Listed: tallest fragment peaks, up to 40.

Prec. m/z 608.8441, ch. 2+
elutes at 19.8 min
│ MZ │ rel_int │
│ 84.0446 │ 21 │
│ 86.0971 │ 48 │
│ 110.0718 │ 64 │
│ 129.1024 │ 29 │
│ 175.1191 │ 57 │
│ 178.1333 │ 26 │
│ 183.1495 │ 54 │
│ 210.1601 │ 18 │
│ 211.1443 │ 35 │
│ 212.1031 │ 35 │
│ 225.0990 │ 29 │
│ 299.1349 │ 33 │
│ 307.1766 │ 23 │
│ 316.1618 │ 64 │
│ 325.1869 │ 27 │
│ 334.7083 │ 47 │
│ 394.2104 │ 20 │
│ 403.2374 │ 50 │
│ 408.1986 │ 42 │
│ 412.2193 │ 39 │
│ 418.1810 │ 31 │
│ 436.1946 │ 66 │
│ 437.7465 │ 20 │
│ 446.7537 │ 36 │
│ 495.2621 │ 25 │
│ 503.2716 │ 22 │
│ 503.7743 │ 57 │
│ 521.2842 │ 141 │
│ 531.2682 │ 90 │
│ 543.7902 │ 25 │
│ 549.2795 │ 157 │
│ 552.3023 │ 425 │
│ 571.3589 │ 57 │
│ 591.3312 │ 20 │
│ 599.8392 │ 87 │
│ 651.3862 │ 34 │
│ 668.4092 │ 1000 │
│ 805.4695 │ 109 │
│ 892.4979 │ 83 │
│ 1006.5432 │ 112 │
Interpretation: LPNSHPPTVVR (confidence 0.99)
Modified residues: none; Elemental formula: C54H89N17O15; Bond coverage: 7 of 10; Protein match: Kappa-casein (CSN3, P07498); Species: Homo sapiens; Precursor neutral mass: 1215.674 Da; Residues whose order the peaks leave open: P7-V10
Interpreted peaks: imm L/I = 86.0971, imm H = 110.0718, y1 = 175.1191, a2 = 183.1495, b2 = 211.1443, int PN = 212.1031, int SH = 225.0990, int PNS = 299.1349, b3-H2O = 307.1766, b3 = 325.1869, y6^2 = 334.7083, b4-H2O = 394.2104, y7^2 = 403.2374, b4 = 412.2193, int PNSH = 436.1946, y8-H2O^2 = 437.7465, y8^2 = 446.7537, y9-NH3^2 = 495.2621, y9^2 = 503.7743, a5 = 521.2842, b5-H2O = 531.2682, y10-NH3^2 = 543.7902, b5 = 549.2795, y10^2 = 552.3023, y5 = 571.3589, prec-H2O^2 = 599.8392, y6-NH3 = 651.3862, y6 = 668.4092, y7 = 805.4695, y8 = 892.4979, y9 = 1006.5432

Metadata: Biological source: Homo sapiens. Conditions of this sample: material: breast milk. MS/MS fragmentation: HCD.